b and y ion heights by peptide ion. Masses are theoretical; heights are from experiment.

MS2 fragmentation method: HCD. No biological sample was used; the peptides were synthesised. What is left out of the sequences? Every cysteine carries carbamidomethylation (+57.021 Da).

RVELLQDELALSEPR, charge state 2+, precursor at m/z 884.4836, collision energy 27
(175.119,0.062) <y1>, (272.172,1.000) <y2>,
(584.322,0.043) <b10++>, (785.452,0.065) <y7>,
(854.473,0.405) <b7>, (914.494,0.363) <y8>,
(983.516,0.079) <b8>, (1029.521,0.047) <y9>,
(1367.753,0.043) <b12>, (1383.748,0.115) <y12>,
(1496.796,0.731) <b13>, (1611.859,0.058) <y14>

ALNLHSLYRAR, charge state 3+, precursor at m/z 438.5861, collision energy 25
(175.119,0.043) <y1>, (185.128,0.120) <b2>,
(246.156,0.005) <y2>, (299.171,0.092) <b3>,
(383.222,0.084) <y6++>, (412.255,0.008) <b4>,
(451.751,0.374) <y7++>, (456.751,0.007) <b8++>,
(508.293,0.208) <y8++>, (549.314,0.005) <b5>,
(565.315,1.000) <y9++>, (565.320,1.000) <y4>,
(621.857,0.050) <y10++>, (765.437,0.012) <y6>

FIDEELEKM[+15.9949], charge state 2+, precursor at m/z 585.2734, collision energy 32
(166.053,0.552) <y1>, (261.160,0.258) <b2>,
(294.148,0.509) <y2>, (376.187,0.160) <b3>,
(423.191,0.249) <y3>, (505.229,0.038) <b4>,
(536.275,0.201) <y4>, (634.272,0.048) <b5>,
(665.317,0.132) <y5>, (794.360,0.159) <y6>,
(909.387,1.000) <y7>, (1022.471,0.111) <y8>

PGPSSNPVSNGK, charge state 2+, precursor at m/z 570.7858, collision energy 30
(147.113,0.127) <y1>, (155.081,0.262) <b2>,
(204.134,0.093) <y2>, (318.177,0.060) <y3>,
(339.166,0.055) <b4>, (405.209,0.218) <y4>,
(426.198,0.044) <b5>, (493.749,1.000) <y10++>,
(504.278,0.032) <y5>, (522.259,0.289) <y11++>,
(540.241,0.119) <b6>, (601.330,0.377) <y6>,
(715.373,0.147) <y7>, (736.362,0.082) <b8>,
(802.405,0.166) <y8>, (889.437,0.127) <y9>,
(937.437,0.053) <b10>, (986.490,0.174) <y10>,
(1043.512,0.320) <y11>

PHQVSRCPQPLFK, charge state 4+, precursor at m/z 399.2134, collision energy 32
(147.113,0.339) <y1>, (182.092,0.014) <b3++>,
(204.136,0.008) <y3++>, (231.627,0.007) <b4++>,
(235.119,1.000) <b2>, (235.798,0.009) <b6+++>,
(252.663,0.185) <y4++>, (275.143,0.018) <b5++>,
(289.141,0.201) <b7+++>, (294.181,0.759) <y2>,
(321.492,0.013) <b8+++>, (353.193,0.075) <b6++>,
(363.178,0.229) <b3>, (364.179,0.065) <b9+++>,
(407.265,0.207) <y3>, (433.208,0.859) <b7++>,
(462.246,0.055) <b4>, (481.735,0.125) <b8++>,
(483.247,0.023) <b12+++>, (499.598,0.008) <y12+++>,
(504.318,0.625) <y4>, (545.764,0.078) <b9++>,
(549.278,0.011) <b5>, (566.800,0.019) <y9++>,
(594.291,0.008) <b10++>, (705.379,0.020) <b6>,
(865.410,0.022) <b7>

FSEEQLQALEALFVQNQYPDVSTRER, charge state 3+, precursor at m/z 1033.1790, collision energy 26
(175.119,0.046) <y1>, (235.108,0.145) <b2>,
(324.675,0.022) <y5++>, (364.150,0.115) <b3>,
(374.209,0.041) <y6++>, (480.249,0.173) <y8++>,
(493.193,0.193) <b4>, (561.781,0.065) <y9++>,
(621.251,0.211) <b5>, (625.810,0.029) <y10++>,
(648.342,0.016) <y5>, (682.831,0.077) <y11++>,
(734.336,0.212) <b6>, (746.861,0.091) <y12++>,
(796.395,0.112) <y13++>, (862.394,0.085) <b7>,
(869.929,0.193) <y14++>, (926.471,0.137) <y15++>,
(933.431,0.093) <b8>, (959.490,0.020) <y8>,
(961.990,0.304) <y16++>, (1026.511,0.432) <y17++>,
(1046.515,0.032) <b9>, (1083.053,0.540) <y18++>,
(1118.572,0.862) <y19++>, (1175.558,0.028) <b10>,
(1182.601,1.000) <y20++>, (1239.143,0.664) <y21++>,
(1246.595,0.022) <b11>, (1303.172,0.326) <y22++>,
(1359.679,0.067) <b12>, (1367.693,0.199) <y23++>,
(1432.215,0.078) <y24++>, (1475.731,0.052) <y25++>

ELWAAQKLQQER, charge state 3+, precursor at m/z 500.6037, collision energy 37
(175.119,0.218) <y1>, (243.134,0.070) <b2>,
(304.162,0.080) <y2>, (337.185,0.005) <y5++>,
(401.233,0.243) <y6++>, (429.213,0.015) <b3>,
(432.220,0.254) <y3>, (465.262,0.065) <y7++>,
(500.250,0.066) <b4>, (500.780,0.252) <y8++>,
(536.299,0.402) <y9++>, (560.279,0.632) <y4>,
(629.339,0.089) <y10++>, (673.363,1.000) <y5>,
(801.458,0.654) <y6>, (929.516,0.157) <y7>,
(1000.553,0.159) <y8>, (1071.591,0.076) <y9>

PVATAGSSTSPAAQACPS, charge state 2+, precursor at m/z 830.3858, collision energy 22
(203.103,1.000) <y2>, (268.166,0.014) <b3>,
(363.133,0.277) <y3>, (369.213,0.019) <b4>,
(434.170,0.064) <y4>, (440.250,0.012) <b5>,
(562.229,0.057) <y5>, (584.304,0.043) <b7>,
(633.266,0.041) <y6>, (671.336,0.011) <b8>,
(772.384,0.062) <b9>, (801.356,0.187) <y8>,
(859.416,0.193) <b10>, (888.388,0.057) <y9>,
(956.468,0.010) <b11>, (1027.505,0.074) <b12>,
(1098.543,0.119) <b13>, (1226.601,0.098) <b14>,
(1297.638,0.166) <b15>, (1392.606,0.013) <y15>,
(1457.669,0.366) <b16>

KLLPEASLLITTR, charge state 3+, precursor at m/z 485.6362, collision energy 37
(175.119,0.200) <y1>, (226.665,0.006) <b4++>,
(242.186,0.019) <b2>, (245.653,0.015) <y4++>,
(276.167,0.108) <y2>, (291.186,0.007) <b5++>,
(302.195,0.008) <y5++>, (326.705,0.006) <b6++>,
(355.270,0.156) <b3>, (370.221,0.010) <b7++>,
(377.214,0.654) <y3>, (452.323,0.040) <b4>,
(490.298,1.000) <y4>, (581.366,0.139) <b5>,
(603.382,0.654) <y5>, (652.403,0.127) <b6>,
(716.466,0.112) <y6>, (739.435,0.244) <b7>,
(803.499,0.063) <y7>, (852.519,0.164) <b8>,
(874.536,0.037) <y8>, (965.603,0.038) <b9>,
(1003.578,0.010) <y9>